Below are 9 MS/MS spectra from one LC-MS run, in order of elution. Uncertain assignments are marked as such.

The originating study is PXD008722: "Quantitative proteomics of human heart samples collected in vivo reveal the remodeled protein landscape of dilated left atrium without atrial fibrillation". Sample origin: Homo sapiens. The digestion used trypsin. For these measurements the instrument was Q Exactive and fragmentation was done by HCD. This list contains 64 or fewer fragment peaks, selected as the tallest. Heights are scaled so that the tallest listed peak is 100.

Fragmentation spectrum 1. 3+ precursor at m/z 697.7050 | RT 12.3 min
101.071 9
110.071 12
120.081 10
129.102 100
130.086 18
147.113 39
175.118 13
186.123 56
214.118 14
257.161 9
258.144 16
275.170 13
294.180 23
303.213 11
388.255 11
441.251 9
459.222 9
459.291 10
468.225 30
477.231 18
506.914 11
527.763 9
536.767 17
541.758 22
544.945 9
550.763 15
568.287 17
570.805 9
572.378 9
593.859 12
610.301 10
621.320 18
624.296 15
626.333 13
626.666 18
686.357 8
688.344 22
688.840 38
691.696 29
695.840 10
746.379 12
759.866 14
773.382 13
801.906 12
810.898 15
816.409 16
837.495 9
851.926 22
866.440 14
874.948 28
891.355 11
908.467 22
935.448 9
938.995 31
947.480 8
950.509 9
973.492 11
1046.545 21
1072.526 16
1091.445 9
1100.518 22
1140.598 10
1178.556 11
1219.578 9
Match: NVKKEVHDSESHQLALQK via the M+1 peak 0.99
Interpreted peaks: 129.102 is y1-18, 186.123 is a2, 147.113 is y1, 938.995 is y16^2+, 691.696 is p-17^3+, 874.948 is y15^2+, 851.926 is b15^2+, 908.467 is b16^2+, 626.666 is y16^3+ isotope, 130.086 is y1-17, 258.144 is y2-17, 816.409 is b14^2+, 810.898 is y14^2+, 214.118 is b2, 759.866 is b13^2+, 866.440 is y15-17^2+, 626.333 is y16^3+, 275.170 is y2, 110.071 is immonium H, 746.379 is y13^2+, 388.255 is y3, 695.840 is b12^2+, 1140.598 is y10, 459.291 is y4, 572.378 is y5, 570.805 is y10^2+, 101.071 is immonium Q, 950.509 is b8, 837.495 is y7, 257.161 is y2-18

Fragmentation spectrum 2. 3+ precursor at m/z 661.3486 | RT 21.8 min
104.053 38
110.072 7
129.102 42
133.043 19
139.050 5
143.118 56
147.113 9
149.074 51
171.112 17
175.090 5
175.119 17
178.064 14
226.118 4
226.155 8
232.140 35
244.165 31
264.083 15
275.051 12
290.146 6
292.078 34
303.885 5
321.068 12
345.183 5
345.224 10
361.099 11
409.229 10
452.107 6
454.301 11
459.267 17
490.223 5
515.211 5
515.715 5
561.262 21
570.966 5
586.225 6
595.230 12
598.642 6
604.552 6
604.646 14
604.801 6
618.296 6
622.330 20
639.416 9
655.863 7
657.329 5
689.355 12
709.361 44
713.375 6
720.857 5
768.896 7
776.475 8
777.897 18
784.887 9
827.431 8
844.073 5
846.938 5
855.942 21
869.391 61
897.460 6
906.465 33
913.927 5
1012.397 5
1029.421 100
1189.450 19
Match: GITGVEDKESW(kyn)HGKPLPK 0.85
Interpreted peaks: 143.118 is a2, 129.102 is y1-18, 906.465 is y16^2+, 244.165 is y2, 855.942 is y15^2+, 777.897 is y13^2+, 171.112 is b2, 604.646 is y16^3+, 454.301 is y4, 147.113 is y1, 639.416 is y6, 226.155 is y2-18, 776.475 is y7, 827.431 is y14^2+, 655.863 is y11^2+, 110.072 is immonium H, 768.896 is y13-18^2+, 713.375 is y12^2+, 897.460 is y16-18^2+, 846.938 is y15-18^2+, 570.966 is y15^3+

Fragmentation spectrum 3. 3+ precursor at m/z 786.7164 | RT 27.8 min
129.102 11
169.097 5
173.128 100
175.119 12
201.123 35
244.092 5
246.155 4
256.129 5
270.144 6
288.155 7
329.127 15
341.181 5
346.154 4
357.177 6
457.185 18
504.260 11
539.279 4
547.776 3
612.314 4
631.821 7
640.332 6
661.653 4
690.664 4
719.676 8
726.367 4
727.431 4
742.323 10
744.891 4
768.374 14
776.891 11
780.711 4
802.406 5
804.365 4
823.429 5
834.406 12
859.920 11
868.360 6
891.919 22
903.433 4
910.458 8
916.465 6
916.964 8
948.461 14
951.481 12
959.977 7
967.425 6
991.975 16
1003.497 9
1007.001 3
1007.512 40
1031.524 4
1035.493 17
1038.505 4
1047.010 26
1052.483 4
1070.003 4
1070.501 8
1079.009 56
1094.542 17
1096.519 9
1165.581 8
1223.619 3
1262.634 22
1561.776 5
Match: C(cam)PAQPDKPTTPASPSTSRPSLY 0.90
Interpreted peaks: 1007.512 is y9, 1262.634 is y12, 457.185 is b4, 1094.542 is y10, 329.127 is b3, 951.481 is y18^2+, 504.260 is y9^2+, 910.458 is y8, 1165.581 is y11, 631.821 is y12^2+, 270.144 is TPA internal, 640.332 is PDKPTT internal, 357.177 is TPAS internal, 823.429 is y7, 341.181 is PDK internal, 256.129 is PAS internal, 1561.776 is y15, 780.711 is p-18^3+, 539.279 is PDKPT internal, 1007.001 is y19-17^2+, 547.776 is y10^2+

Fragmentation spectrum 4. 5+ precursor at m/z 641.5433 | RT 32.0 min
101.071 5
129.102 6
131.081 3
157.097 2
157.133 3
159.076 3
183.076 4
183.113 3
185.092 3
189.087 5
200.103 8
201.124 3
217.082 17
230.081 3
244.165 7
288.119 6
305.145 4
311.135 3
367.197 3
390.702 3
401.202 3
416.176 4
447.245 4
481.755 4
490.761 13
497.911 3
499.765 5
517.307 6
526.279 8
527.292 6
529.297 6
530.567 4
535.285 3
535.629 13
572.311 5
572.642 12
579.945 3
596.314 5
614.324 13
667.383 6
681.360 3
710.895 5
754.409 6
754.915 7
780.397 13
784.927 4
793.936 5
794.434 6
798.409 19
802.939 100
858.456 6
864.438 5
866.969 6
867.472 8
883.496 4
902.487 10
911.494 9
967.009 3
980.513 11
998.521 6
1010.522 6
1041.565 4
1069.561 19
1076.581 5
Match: RLQESPSLSALSEAQPSSPARPSAPKPSTPK via the M+2 peak 0.99
Interpreted peaks: 802.939 is y16^2+, 798.409 is b7, 1069.561 is b10, 217.082 is ES internal, 535.629 is y16^3+, 614.324 is b5, 780.397 is b7-18, 490.761 is b9-18^2+, 980.513 is b9-18, 902.487 is y18^2+, 911.494 is b8, 200.103 is AQ internal, 526.279 is b10-18^2+, 867.472 is y17^2+ isotope, 244.165 is y2, 754.915 is y15^2+ isotope, 288.119 is SEA internal, 754.409 is y15^2+, 866.969 is y17^2+, 794.434 is y16-17^2+, 527.292 is b4, 1010.522 is y20^2+, 858.456 is y17-17^2+, 529.297 is y5, 667.383 is y13^2+, 998.521 is b9, 129.102 is y1-18, 101.071 is immonium Q, 499.765 is b9^2+, 793.936 is y16-18^2+, 596.314 is b5-18, 710.895 is y14^2+, 189.087 is ST internal, 1041.565 is a10, 416.176 is SEAQ internal, 883.496 is a8, 447.245 is b8-18^2+, 967.009 is y19^2+, 183.113 is SL-18 internal, 185.092 is SP internal, 390.702 is b7-18^2+, 201.124 is SL internal, 159.076 is SA internal, 535.285 is b10^2+, 401.202 is ALSE internal, 131.081 is SA-28 internal, 157.097 is SP-28 internal

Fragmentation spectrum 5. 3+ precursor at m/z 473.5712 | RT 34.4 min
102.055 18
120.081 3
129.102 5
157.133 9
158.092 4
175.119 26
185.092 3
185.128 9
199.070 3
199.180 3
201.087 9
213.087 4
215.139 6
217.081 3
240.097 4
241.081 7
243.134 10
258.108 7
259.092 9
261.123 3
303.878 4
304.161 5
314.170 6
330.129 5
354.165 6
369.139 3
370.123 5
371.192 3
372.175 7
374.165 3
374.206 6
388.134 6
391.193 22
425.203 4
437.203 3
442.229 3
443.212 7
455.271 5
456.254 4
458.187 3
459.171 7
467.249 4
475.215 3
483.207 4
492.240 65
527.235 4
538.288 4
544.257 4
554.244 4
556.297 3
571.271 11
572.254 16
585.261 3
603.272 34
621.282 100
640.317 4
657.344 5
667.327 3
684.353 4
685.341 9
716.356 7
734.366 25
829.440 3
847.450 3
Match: LAEQ(deam)ELIETSER 0.98
Interpreted peaks: 621.282 is y5, 492.240 is y4, 603.272 is y5-18, 175.119 is y1, 734.366 is y6, 391.193 is y3, 102.055 is immonium E, 572.254 is b5, 243.134 is EL internal, 185.128 is b2, 259.092 is EQ(deam) internal, 157.133 is a2, 685.341 is b6, 201.087 is AE internal, 443.212 is b4, 241.081 is EQ(deam)-18 internal, 716.356 is y6-18, 372.175 is Q(deam)EL internal, 459.171 is AEQ(deam)E internal, 314.170 is b3, 215.139 is EL-28 internal, 388.134 is EQ(deam)E internal, 354.165 is Q(deam)EL-18 internal, 330.129 is AEQ(deam) internal, 304.161 is y2, 370.123 is EQ(deam)E-18 internal, 657.344 is a6, 425.203 is b4-18, 554.244 is b5-18, 544.257 is a5, 158.092 is y1-17, 217.081 is SE internal, 847.450 is y7, 829.440 is y7-18, 475.215 is y4-17, 667.327 is b6-18, 374.165 is y3-17, 199.070 is SE-18 internal

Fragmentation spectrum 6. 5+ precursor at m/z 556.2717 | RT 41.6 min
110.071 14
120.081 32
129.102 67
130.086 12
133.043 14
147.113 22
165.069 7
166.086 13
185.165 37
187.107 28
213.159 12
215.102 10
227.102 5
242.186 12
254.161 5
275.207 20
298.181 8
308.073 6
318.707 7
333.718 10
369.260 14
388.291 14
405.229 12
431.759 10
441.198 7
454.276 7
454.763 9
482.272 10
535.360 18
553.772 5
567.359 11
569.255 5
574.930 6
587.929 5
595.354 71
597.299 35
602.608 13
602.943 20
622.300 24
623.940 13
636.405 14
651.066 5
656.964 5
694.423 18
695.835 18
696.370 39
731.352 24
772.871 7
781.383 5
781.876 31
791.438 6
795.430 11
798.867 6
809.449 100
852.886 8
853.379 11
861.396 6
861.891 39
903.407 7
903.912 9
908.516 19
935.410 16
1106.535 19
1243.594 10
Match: LVRPEVDVM(ox)C(cam)TAFHDN(-nh3)EETFLKK 0.70
Interpreted peaks: 809.449 is b7, 595.354 is b5, 129.102 is y1-18, 861.891 is y14^2+, 185.165 is a2, 120.081 is immonium F, 781.876 is y13^2+, 187.107 is VD-28 internal, 731.352 is y12^2+, 622.300 is y10^2+, 147.113 is y1, 275.207 is y2, 1106.535 is y9, 908.516 is b8, 694.423 is b6, 695.835 is y11^2+, 535.360 is y4, 935.410 is y15^2+, 388.291 is y3, 636.405 is y5, 110.071 is immonium H, 369.260 is b3, 133.043 is immonium C(cam), 623.940 is y15^3+, 405.229 is b7^2+, 242.186 is LK internal, 130.086 is y1-17, 213.159 is b2, 567.359 is a5, 853.379 is y14-17^2+, 215.102 is VD internal, 482.272 is VRPE internal, 1243.594 is y10, 454.763 is b8^2+, 903.912 is y15-64^2+ isotope, 298.181 is b5^2+, 852.886 is y14-18^2+, 772.871 is y13-18^2+, 903.407 is y15-64^2+, 318.707 is y5^2+, 441.198 is PEVD internal, 791.438 is b7-18, 574.930 is y14^3+, 308.073 is M(ox)C(cam) internal, 553.772 is y9^2+, 227.102 is PE internal, 656.964 is y16^3+, 254.161 is RP internal

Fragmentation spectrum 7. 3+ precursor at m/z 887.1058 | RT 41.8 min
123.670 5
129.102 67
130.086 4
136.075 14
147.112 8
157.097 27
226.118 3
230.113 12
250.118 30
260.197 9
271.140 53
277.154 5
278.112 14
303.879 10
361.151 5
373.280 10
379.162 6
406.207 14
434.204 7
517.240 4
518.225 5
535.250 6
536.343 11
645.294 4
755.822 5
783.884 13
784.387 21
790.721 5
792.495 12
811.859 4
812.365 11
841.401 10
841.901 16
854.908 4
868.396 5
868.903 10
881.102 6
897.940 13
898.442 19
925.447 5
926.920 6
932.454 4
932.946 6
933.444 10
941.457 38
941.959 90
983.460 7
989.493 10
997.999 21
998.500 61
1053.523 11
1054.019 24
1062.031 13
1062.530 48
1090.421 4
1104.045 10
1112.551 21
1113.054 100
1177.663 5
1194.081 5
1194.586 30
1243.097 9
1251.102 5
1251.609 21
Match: GVNYTQLSIDNC(cam)DRNDAGKYILK via the M+2 peak 0.99
Interpreted peaks: 1113.054 is y19^2+ isotope, 941.959 is y16^2+ isotope, 129.102 is a2, 998.500 is y17^2+ isotope, 271.140 is b3, 1062.530 is y18^2+ isotope, 941.457 is y16^2+, 1194.586 is y20^2+ isotope, 250.118 is NY-28 internal, 157.097 is b2, 1054.019 is y18-17^2+ isotope, 1112.551 is y19^2+, 784.387 is y13^2+ isotope, 1251.609 is y21^2+ isotope, 997.999 is y17^2+, 898.442 is y15^2+ isotope, 841.901 is y14^2+ isotope, 406.207 is a4, 136.075 is immonium Y, 278.112 is NY internal, 783.884 is y13^2+, 897.940 is y15^2+, 1062.031 is y18^2+, 792.495 is y7, 230.113 is TQ internal, 536.343 is y4, 1053.523 is y18-17^2+, 373.280 is y3, 933.444 is y16-17^2+ isotope, 989.493 is y17-17^2+, 1104.045 is y19-17^2+, 841.401 is y14^2+, 260.197 is y2, 147.112 is y1, 434.204 is b4, 535.250 is b5, 932.946 is y16-17^2+, 379.162 is NYT internal, 361.151 is NYT-18 internal, 1251.102 is y21^2+, 1194.081 is y20^2+, 1177.663 is y10, 277.154 is YI internal, 518.225 is b5-17, 645.294 is b6-18, 517.240 is b5-18, 932.454 is y16-18^2+, 130.086 is y1-17

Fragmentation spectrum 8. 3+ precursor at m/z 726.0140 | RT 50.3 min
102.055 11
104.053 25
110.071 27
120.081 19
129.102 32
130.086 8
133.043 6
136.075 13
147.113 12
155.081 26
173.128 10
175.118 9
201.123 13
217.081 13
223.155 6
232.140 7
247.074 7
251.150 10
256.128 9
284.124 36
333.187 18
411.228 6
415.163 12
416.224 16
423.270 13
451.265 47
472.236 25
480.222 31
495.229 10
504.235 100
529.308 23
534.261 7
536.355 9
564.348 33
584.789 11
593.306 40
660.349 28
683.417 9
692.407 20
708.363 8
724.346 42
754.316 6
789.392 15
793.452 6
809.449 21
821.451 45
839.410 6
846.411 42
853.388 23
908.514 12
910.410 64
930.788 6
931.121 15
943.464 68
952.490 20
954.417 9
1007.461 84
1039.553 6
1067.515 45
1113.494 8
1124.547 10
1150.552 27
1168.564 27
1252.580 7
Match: ISIHIQEMDTPGEMLM(ox)TGR via the M+1 peak 0.99
Interpreted peaks: 504.235 is y9^2+, 1007.461 is y9, 943.464 is y9-64, 910.410 is y8, 451.265 is b4, 821.451 is b7, 1067.515 is b9, 724.346 is y6, 846.411 is y8-64, 593.306 is y5, 284.124 is PGE internal, 564.348 is b5, 480.222 is y4, 660.349 is y6-64, 1168.564 is b10, 1150.552 is b10-18, 110.071 is immonium H, 155.081 is PG internal, 104.053 is immonium M, 472.236 is y9-64^2+, 529.308 is y5-64, 853.388 is y7, 692.407 is b6, 952.490 is b8, 333.187 is y3, 416.224 is y4-64, 789.392 is y7-64, 217.081 is DT internal, 201.123 is b2, 423.270 is a4, 415.163 is PGEM internal, 102.055 is immonium E, 584.789 is b10^2+, 251.150 is IH internal, 173.128 is a2, 495.229 is y9-18^2+, 536.355 is a5, 175.118 is y1, 256.128 is TPG internal, 232.140 is y2, 534.261 is b9^2+, 247.074 is MD internal, 411.228 is b7^2+, 793.452 is a7, 223.155 is IH-28 internal

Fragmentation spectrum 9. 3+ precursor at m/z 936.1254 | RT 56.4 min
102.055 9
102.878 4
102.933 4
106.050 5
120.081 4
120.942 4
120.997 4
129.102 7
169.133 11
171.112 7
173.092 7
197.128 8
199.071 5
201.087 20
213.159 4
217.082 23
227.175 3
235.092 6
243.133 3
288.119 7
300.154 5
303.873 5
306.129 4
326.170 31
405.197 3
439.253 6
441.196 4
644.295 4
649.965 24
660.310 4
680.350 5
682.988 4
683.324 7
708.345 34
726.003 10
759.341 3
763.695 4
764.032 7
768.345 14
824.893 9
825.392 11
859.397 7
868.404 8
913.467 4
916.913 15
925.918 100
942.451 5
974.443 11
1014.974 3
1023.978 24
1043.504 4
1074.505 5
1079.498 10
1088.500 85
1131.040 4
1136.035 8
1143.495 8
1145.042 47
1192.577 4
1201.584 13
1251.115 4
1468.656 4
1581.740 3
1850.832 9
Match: YRSW(ox)VPHTFESELSDPVELLVAES 0.70
Interpreted peaks: 925.918 is b15^2+, 1088.500 is b18^2+, 1145.042 is b19^2+, 708.345 is b5, 326.170 is PVE internal, 1023.978 is b17^2+, 217.082 is y2-18, 201.087 is AE internal, 916.913 is b15-18^2+, 768.345 is b12^2+, 1201.584 is b20^2+, 169.133 is VP-28 internal, 825.392 is b13^2+ isotope, 974.443 is b16^2+, 1079.498 is b18-18^2+, 1850.832 is b15, 824.893 is b13^2+, 102.055 is immonium E, 1136.035 is b19-18^2+, 868.404 is b14^2+, 197.128 is VP internal, 288.119 is y3-18, 173.092 is AE-28 internal, 859.397 is b14-18^2+, 171.112 is VA internal, 439.253 is PVEL internal, 235.092 is y2, 106.050 is y1, 300.154 is VAE internal, 942.451 is b7, 680.350 is a5, 120.081 is immonium F, 1251.115 is b21^2+, 306.129 is y3, 660.310 is b10^2+, 1192.577 is b20-18^2+, 441.196 is DPVE internal, 213.159 is LV internal, 1043.504 is b8, 243.133 is EL internal, 759.341 is b12-18^2+, 1014.974 is b17-18^2+, 227.175 is LL internal, 405.197 is y4